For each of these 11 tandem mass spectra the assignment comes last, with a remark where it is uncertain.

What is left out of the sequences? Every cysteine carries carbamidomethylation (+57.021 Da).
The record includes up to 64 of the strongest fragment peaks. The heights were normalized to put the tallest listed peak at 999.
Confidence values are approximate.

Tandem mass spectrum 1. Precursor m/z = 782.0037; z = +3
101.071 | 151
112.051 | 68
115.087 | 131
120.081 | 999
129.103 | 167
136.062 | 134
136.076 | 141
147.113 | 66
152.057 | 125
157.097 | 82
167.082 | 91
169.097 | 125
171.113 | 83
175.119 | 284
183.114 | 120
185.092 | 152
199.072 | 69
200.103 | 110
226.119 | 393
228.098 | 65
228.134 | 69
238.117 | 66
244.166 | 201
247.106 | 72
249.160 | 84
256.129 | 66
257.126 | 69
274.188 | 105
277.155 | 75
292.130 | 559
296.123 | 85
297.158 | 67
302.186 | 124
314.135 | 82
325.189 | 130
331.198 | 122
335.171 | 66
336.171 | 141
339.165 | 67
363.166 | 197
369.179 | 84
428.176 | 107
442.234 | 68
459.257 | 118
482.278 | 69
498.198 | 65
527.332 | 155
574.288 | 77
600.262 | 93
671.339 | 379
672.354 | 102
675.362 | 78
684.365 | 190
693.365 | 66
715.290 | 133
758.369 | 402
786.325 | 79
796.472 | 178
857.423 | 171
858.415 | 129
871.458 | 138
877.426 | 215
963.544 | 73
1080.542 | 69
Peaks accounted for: 147.11 is y1, 244.17 is y2, 331.20 is y3, 459.26 is y4, 574.29 is y5, 671.34 is y6, 336.17 is y6^2+, 758.37 is y7, 871.46 is y8, 292.13 is b3, 363.17 is b4, 129.10 is y1-H2O, 157.10 is y3-H2O^2+, 442.23 is y4-NH3, 335.17 is a4, 238.12 is internal-APS-H2O, 256.13 is internal-APS, 296.12 is internal-PSE-H2O, 314.14 is internal-PSE, 428.18 is internal-SPDQ, 600.26 is internal-PSESAQ, 101.07 is imm(Q), 120.08 is imm(F)
Likeliest peptide: SGFAPSESAQDAS(+79.97)SALSPDQSPK (confidence 0.40) or SGFAPSESAQDASS(+79.97)ALSPDQSPK (confidence 0.30) or SGFAPSES(+79.97)AQDASSALSPDQSPK (confidence 0.10) or SGFAPS(+79.97)ESAQDASSALSPDQSPK (confidence 0.10)
The peaks do not settle the modification site.
Organism: Neurospora crassa

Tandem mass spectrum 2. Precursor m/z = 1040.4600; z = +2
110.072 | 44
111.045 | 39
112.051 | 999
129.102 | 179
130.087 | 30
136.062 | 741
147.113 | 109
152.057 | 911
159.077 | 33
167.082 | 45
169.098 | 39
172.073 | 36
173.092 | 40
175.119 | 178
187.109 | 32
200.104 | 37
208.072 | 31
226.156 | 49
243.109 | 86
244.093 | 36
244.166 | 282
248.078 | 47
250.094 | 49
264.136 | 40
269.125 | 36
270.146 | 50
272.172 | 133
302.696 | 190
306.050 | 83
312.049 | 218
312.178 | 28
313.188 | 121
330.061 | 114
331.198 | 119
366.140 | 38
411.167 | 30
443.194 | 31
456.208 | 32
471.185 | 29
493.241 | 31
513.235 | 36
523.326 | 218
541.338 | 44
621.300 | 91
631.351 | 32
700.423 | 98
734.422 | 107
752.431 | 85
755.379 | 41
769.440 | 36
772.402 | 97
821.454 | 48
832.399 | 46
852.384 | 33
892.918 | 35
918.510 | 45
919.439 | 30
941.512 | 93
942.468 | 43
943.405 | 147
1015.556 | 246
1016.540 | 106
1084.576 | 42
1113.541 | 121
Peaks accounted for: 147.11 is y1, 244.17 is y2, 411.17 is y3, 621.30 is y5, 832.40 is y7, 919.44 is y8, 1113.54 is y10, 129.10 is y1-H2O, 130.09 is y1-NH3, 226.16 is y2-H2O, 313.19 is y3-H3PO4, 523.33 is y5-H3PO4, 734.42 is y7-H3PO4, 821.45 is y8-H3PO4, 918.51 is y9-H3PO4, 1015.56 is y10-H3PO4, 270.15 is b3-H2O, 456.21 is b5-NH3, 513.24 is b6-NH3, 200.10 is internal-GAA, 243.11 is internal-ANG, 493.24 is internal-PPSPN
Likeliest peptide: LSSANGAAQS(+79.97)PPSPNPIS(+79.97)PK (confidence 0.75) or LSSANGAAQS(+79.97)PPS(+79.97)PNPISPK (confidence 0.05)
The peaks do not settle the modification site.

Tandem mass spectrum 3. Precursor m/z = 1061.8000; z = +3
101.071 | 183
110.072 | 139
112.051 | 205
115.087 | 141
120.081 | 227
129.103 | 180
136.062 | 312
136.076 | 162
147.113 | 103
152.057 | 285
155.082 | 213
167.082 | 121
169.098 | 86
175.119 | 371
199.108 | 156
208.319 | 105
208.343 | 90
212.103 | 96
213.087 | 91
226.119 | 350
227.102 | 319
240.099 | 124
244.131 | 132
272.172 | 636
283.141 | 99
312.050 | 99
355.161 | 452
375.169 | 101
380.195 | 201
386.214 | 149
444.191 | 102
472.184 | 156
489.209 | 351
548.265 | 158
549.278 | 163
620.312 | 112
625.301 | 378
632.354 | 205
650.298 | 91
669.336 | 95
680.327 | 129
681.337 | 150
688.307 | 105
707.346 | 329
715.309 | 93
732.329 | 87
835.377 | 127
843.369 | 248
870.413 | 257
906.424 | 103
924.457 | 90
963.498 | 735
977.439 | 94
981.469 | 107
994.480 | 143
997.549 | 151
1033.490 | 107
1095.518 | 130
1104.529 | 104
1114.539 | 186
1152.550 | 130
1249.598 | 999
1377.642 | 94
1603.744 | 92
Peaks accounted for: 175.12 is y1, 272.17 is y2, 386.21 is y3, 549.28 is y4, 620.31 is y5, 707.35 is y6, 870.41 is y7, 1095.52 is y9, 548.27 is y9^2+, 1152.55 is y10, 1249.60 is y11, 625.30 is y11^2+, 1377.64 is y12, 1603.74 is y14, 680.33 is y12-H2O^2+, 240.10 is b2-NH3, 994.48 is b10-H3PO4, 101.07 is a1, 226.12 is internal-APG, 283.14 is internal-GPQ, 355.16 is internal-PEQ, 375.17 is internal-YNP, 380.20 is internal-PGPQ, 489.21 is internal-PGYGN, 120.08 is imm(F), 136.08 is imm(Y)
Likeliest peptide: QQS(+79.97)PGPQFAAPGYGNPEQPGPQYSAYNPR (confidence 0.85)
Monoisotopic mass: 3182.3883 Da; Intensity explained: 52%; Organism: Neurospora crassa

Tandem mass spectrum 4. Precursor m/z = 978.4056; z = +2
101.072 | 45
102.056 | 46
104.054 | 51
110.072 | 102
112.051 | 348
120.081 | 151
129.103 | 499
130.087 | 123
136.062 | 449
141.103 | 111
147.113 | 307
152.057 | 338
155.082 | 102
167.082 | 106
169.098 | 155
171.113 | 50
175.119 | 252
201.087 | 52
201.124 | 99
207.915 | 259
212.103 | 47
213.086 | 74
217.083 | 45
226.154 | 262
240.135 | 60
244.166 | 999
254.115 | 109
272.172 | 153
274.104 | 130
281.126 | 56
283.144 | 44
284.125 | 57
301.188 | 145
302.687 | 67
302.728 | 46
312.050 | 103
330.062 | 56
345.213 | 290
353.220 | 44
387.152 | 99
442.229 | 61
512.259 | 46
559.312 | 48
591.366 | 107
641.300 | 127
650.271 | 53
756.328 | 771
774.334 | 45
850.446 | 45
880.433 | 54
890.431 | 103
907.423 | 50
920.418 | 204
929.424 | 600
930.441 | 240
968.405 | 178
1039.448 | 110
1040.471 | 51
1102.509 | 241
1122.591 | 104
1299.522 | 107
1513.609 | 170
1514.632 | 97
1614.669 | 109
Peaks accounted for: 147.11 is y1, 244.17 is y2, 345.21 is y3, 559.31 is y5, 890.43 is y8, 1102.51 is y10, 129.10 is y1-H2O, 130.09 is y1-NH3, 226.15 is y2-H2O, 442.23 is y4-H2O, 512.26 is b5-H3PO4, 641.30 is b6-H3PO4, 756.33 is b7-H3PO4, 968.41 is b9-H3PO4, 1039.45 is b10-H3PO4, 1299.52 is b12-H3PO4, 650.27 is b12-H3PO4^2+, 1614.67 is b15-H3PO4, 929.42 is prec-H3PO4^2+, 213.09 is internal-DP, 217.08 is internal-DT, 284.13 is internal-PDA, 102.06 is imm(E), 104.05 is imm(M)
Likeliest peptide: S(+79.97)RNATEDPDAMEVDTPK (confidence 0.65) or SRNAT(+79.97)EDPDAMEVDTPK (confidence 0.30)
The peaks do not settle the modification site.
Organism: Neurospora crassa

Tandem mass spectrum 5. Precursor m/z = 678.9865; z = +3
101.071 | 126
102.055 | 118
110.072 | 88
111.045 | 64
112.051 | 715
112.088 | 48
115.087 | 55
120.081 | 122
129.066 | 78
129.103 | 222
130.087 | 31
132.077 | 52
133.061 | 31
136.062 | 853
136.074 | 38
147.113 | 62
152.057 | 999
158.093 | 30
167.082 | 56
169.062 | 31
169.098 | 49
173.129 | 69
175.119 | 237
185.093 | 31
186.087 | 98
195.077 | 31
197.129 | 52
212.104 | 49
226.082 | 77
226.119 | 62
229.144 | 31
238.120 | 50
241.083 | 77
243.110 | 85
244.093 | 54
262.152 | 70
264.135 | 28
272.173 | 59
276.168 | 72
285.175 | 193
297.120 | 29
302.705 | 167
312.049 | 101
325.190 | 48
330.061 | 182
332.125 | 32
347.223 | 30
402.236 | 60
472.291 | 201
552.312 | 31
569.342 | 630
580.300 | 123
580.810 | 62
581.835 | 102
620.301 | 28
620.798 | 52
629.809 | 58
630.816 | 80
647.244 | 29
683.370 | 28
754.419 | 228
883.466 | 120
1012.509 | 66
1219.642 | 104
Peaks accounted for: 175.12 is y1, 276.17 is y2, 472.29 is y4, 569.34 is y5, 285.18 is y5^2+, 754.42 is y7, 883.47 is y8, 1012.51 is y9, 158.09 is y1-NH3, 552.31 is y5-NH3, 325.19 is b3-H2O, 683.37 is b7-H3PO4, 101.07 is a1, 102.06 is imm(E), 112.09 is imm(R-NH3)
Likeliest peptide: QLTGTT(+79.97)VNQEEGQPPVTR (confidence 0.45) or QLT(+79.97)GTTVNQEEGQPPVTR (confidence 0.20) or QLTGT(+79.97)TVNQEEGQPPVTR (confidence 0.20)
The peaks do not settle the modification site.
Organism: Neurospora crassa

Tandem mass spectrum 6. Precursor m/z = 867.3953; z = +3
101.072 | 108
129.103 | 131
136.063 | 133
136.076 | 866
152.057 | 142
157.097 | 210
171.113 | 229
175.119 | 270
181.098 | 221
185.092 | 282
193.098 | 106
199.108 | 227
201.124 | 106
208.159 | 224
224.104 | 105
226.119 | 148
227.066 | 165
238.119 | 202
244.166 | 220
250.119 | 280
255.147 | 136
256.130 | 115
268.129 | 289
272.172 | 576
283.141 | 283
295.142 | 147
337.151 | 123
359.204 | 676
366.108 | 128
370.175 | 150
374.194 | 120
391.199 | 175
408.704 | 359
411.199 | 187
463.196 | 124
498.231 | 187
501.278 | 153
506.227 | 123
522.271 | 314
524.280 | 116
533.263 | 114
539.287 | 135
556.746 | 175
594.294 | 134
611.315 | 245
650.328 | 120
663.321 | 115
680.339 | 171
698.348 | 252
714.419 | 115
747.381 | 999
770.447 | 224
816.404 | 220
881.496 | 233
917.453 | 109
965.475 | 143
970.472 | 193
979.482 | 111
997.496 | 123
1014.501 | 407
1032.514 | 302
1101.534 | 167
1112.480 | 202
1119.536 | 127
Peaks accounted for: 175.12 is y1, 272.17 is y2, 359.20 is y3, 522.27 is y4, 650.33 is y5, 747.38 is y6, 374.19 is y6^2+, 1112.48 is y9, 556.75 is y9^2+, 185.09 is b2, 370.18 is b4, 498.23 is b5, 611.32 is b6, 698.35 is b7, 255.15 is y2-NH3, 816.40 is y7-H3PO4, 408.70 is y7-H3PO4^2+, 917.45 is y8-H3PO4, 1014.50 is y9-H3PO4, 1101.53 is y10-H3PO4, 224.10 is b3-H2O, 594.29 is b6-NH3, 680.34 is b7-H2O, 965.48 is b10-H2O, 157.10 is a2, 171.11 is internal-PT-CO, 181.10 is internal-PT-H2O, 199.11 is internal-PT, 201.12 is internal-LS, 226.12 is internal-PQ, 238.12 is internal-PTG-H2O, 256.13 is internal-PTG, 283.14 is internal-PGQ, 366.11 is internal-PTS(+79.97), 411.20 is internal-PGQQ, 506.23 is internal-PTGYS, 524.28 is internal-PGQQL, 101.07 is imm(Q), 136.08 is imm(Y)
Likeliest peptide: SPGQQLSPTSPTGYSPTS(+79.97)PQYSPR (confidence 0.98)
Monoisotopic mass: 2599.1592 Da; Intensity explained: 70%; Organism: Neurospora crassa

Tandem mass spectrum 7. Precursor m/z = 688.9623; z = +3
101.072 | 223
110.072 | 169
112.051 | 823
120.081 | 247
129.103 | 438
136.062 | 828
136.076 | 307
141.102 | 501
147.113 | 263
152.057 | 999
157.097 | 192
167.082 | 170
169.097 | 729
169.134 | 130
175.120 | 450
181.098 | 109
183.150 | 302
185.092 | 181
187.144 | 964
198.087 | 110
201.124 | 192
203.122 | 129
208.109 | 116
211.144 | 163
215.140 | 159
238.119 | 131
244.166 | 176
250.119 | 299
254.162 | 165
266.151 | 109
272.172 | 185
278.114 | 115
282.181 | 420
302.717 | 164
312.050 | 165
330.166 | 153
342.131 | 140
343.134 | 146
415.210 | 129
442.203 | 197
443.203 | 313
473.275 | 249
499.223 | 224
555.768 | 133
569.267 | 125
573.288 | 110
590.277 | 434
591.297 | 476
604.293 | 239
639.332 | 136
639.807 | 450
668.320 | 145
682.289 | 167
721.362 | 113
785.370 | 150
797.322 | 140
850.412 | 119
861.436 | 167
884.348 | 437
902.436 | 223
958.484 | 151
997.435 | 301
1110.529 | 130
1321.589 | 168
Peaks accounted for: 147.11 is y1, 473.28 is y5, 861.44 is y9, 958.48 is y10, 215.14 is b2, 330.17 is b3, 129.10 is y1-H2O, 187.14 is a2
Likeliest peptide: TIDLTSAGS(+79.97)T(+79.97)PSAETPAGTK (confidence 0.20) or TIDLTS(+79.97)AGST(+79.97)PSAETPAGTK (confidence 0.20) or TIDLT(+79.97)SAGST(+79.97)PSAETPAGTK (confidence 0.15) or TIDLTS(+79.97)AGS(+79.97)TPSAETPAGTK (confidence 0.15)
The peaks do not settle the modification site.

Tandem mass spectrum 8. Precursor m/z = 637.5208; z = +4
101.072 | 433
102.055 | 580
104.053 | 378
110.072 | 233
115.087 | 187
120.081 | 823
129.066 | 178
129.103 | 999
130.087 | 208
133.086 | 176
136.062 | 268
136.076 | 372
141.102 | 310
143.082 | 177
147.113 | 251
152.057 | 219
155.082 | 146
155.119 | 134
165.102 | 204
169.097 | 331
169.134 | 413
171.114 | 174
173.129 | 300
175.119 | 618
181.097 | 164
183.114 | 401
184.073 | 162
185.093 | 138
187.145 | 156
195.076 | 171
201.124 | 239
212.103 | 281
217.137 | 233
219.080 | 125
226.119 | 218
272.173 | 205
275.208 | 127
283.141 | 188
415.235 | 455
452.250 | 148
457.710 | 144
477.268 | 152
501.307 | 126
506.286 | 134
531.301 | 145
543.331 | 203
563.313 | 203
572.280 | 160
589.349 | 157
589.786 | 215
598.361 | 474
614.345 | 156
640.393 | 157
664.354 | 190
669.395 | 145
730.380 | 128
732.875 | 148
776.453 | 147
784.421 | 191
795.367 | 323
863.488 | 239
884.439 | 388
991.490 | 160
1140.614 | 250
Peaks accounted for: 147.11 is y1, 415.24 is y4, 543.33 is y5, 531.30 is b5, 129.10 is y1-H2O, 130.09 is y1-NH3, 614.35 is b6-H3PO4, 101.07 is imm(Q), 102.06 is imm(E), 104.05 is imm(M)
Likeliest peptide: KLM(+15.99)AAT(+79.97)QEESDEEMEDAKPNGK (confidence 0.25) or KLM(+15.99)AATQEES(+79.97)DEEMEDAKPNGK (confidence 0.20) or KLMAAT(+79.97)QEESDEEM(+15.99)EDAKPNGK (confidence 0.15)
The peaks do not settle the modification site.

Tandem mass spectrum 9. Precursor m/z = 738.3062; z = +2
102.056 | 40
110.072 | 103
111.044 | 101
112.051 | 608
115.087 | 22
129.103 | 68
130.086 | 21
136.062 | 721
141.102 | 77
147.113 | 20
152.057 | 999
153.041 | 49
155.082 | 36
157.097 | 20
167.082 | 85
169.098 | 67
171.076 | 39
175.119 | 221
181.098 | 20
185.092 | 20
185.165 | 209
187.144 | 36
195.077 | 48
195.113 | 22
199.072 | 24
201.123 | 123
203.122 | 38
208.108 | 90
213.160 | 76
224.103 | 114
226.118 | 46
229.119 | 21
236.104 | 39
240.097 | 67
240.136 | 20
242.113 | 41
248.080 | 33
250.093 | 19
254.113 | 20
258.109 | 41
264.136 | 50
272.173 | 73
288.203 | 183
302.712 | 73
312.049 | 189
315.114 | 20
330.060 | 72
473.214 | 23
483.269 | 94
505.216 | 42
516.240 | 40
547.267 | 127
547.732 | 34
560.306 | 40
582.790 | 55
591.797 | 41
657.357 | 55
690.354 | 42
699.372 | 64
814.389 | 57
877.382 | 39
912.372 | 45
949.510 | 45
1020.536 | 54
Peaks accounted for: 175.12 is y1, 547.27 is y5, 912.37 is y8, 505.22 is y9^2+, 213.16 is b2, 483.27 is y5-CH4SO, 814.39 is y8-H3PO4, 473.21 is y9-CH4SO^2+, 185.17 is a2
Likeliest peptide: VLSS(+79.97)PPTS(+79.97)PGAM(+15.99)R (confidence 0.40) or VLS(+79.97)SPPTS(+79.97)PGAM(+15.99)R (confidence 0.40)
The peaks do not settle the modification site.

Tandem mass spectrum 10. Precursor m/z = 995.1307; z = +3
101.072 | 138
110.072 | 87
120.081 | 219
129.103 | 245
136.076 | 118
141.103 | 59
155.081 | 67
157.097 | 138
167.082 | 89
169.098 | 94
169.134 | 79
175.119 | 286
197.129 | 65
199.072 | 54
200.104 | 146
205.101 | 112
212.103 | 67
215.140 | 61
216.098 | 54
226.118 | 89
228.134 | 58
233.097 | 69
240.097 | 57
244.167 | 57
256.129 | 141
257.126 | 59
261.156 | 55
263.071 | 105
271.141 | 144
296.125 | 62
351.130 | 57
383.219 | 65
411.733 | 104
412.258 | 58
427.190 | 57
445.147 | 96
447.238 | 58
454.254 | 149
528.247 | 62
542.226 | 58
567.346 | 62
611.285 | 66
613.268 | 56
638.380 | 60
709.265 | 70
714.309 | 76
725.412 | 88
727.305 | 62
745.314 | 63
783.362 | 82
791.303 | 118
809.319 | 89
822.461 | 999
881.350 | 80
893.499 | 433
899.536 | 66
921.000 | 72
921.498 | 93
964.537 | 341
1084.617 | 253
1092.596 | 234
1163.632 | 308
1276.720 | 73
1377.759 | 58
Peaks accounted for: 175.12 is y1, 383.22 is y3, 454.25 is y4, 567.35 is y5, 638.38 is y6, 725.41 is y7, 822.46 is y8, 411.73 is y8^2+, 893.50 is y9, 964.54 is y10, 1092.60 is y11, 1163.63 is y12, 1276.72 is y13, 1377.76 is y14, 233.10 is b2, 809.32 is b8, 791.30 is b8-H2O, 205.10 is a2, 141.10 is internal-AP-CO, 169.10 is internal-AP, 197.13 is internal-TI-H2O, 200.10 is internal-AQ, 215.14 is internal-TI, 256.13 is internal-APS, 263.07 is internal-M(+15.99)D, 271.14 is internal-AQA, 101.07 is imm(Q), 110.07 is imm(H), 136.08 is imm(Y)
Likeliest peptide: TMM(+15.99)DGGSLPS(+79.97)PTYTATIAQAAPSAIAAHR (confidence 0.65) or TMM(+15.99)DGGSLPSPT(+79.97)YTATIAQAAPSAIAAHR (confidence 0.10) or TMM(+15.99)DGGSLPSPTYT(+79.97)ATIAQAAPSAIAAHR (confidence 0.10) or TMM(+15.99)DGGSLPSPTY(+79.97)TATIAQAAPSAIAAHR (confidence 0.05)
The peaks do not settle the modification site.
Organism: Neurospora crassa

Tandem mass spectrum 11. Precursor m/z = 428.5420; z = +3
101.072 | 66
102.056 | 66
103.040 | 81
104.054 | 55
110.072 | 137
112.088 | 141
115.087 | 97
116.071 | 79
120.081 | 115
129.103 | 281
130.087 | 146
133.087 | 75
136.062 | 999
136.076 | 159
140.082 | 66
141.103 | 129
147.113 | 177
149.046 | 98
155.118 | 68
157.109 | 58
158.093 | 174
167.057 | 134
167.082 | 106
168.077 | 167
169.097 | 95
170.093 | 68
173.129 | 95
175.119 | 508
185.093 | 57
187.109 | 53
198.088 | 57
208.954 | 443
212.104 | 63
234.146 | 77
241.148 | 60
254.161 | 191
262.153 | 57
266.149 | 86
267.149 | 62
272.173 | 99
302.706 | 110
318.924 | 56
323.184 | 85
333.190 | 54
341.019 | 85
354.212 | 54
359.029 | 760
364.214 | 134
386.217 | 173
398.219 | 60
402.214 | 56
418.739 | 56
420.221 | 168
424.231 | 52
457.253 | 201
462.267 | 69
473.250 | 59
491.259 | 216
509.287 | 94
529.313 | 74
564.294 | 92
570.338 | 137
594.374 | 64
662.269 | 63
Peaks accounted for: 175.12 is y1, 262.15 is y2, 333.19 is y3, 420.22 is y4, 491.26 is y5, 254.16 is b2, 157.11 is y1-H2O, 158.09 is y1-NH3, 402.21 is y4-H2O, 473.25 is y5-H2O, 323.18 is b3-H3PO4, 424.23 is b4-H3PO4, 662.27 is b6-H2O, 112.09 is imm(R-NH3)
Likeliest peptide: RPS(+79.97)TASIASASR (confidence 0.50) or RPSTAS(+79.97)IASASR (confidence 0.25) or RPST(+79.97)ASIASASR (confidence 0.20)
The peaks do not settle the modification site.
Organism: Neurospora crassa

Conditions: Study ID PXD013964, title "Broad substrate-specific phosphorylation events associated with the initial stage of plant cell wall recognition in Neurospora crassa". The sample comes from Neurospora crassa. The proteins were cleaved with trypsin. Analysis was carried out on Q Exactive.